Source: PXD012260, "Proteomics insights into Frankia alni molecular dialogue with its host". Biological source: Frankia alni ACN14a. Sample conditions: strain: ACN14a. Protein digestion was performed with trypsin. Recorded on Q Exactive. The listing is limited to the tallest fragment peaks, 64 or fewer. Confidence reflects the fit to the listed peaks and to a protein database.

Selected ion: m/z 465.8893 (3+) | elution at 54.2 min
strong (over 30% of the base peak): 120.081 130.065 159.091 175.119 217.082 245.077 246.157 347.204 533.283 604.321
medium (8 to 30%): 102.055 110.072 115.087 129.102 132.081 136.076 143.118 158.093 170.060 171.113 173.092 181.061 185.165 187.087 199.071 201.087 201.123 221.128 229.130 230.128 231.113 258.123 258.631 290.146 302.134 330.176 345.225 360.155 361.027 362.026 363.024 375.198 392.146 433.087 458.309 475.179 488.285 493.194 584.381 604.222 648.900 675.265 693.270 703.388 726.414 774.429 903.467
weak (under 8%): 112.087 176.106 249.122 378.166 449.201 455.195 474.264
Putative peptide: DEFTEAVAWTAR
Estimated probability: 99%
Modified residues: none
Calculated mass: 1394.6466 Da
Error: -0.4 ppm
Share of listed intensity explained: 70%
Backbone bonds with an ion: 10 of 11
Protein: Beta sliding clamp (dnaN, Q0RUQ2)
Position in protein: 29-40
Organism: Frankia alni
Precursor neutral mass: 1394.646 Da
Peak identities:
mz,ion
175.119,y1
246.157,y2
347.204,y3
533.283,y4
604.321,y5
703.388,y6
774.429,y7
903.467,y8
245.077,b2
392.146,b3
493.194,b4
693.270,b6
158.093,y1-NH3
229.130,y2-NH3
330.176,y3-NH3
258.631,y4-NH3++
475.179,b4-H2O
604.222,b5-H2O
675.265,b6-H2O
217.082,a2
143.118,internal AV-CO
171.113,internal AV
173.092,internal TA
201.087,internal EA
221.128,internal FT-CO
230.128,internal AW-CO
231.113,internal FT-H2O
249.122,internal FT
258.123,internal AW
302.134,internal TEA
360.155,internal EFT-H2O
378.166,internal EFT
449.201,internal FTEA
102.055,imm(E)
112.087,imm(R-NH3)
120.081,imm(F)
159.091,imm(W)